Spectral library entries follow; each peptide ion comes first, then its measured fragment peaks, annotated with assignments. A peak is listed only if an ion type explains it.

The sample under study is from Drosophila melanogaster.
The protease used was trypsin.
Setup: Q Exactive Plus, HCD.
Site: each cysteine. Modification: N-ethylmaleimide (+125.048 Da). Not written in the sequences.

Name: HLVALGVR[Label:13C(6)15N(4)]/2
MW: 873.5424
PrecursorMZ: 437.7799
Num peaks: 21
72.082 6 Imm-V
86.097 32 Imm-L/I
110.072 100 Imm-H
129.103 16 int. GV-CO
157.098 1 int. GV
185.128 13 y1
185.165 3 int. LV-CO
213.160 1 int. LV
223.156 67 a2
251.151 83 b2
284.197 1 y2
332.209 13 b3-H2O
341.218 6 y3
350.219 8 b3
421.256 2 b4
428.774 7 prec-H2O++
454.302 5 y4
525.339 24 y5
591.362 2 b6
624.407 99 y6
737.492 31 y7
Confidence: 0.99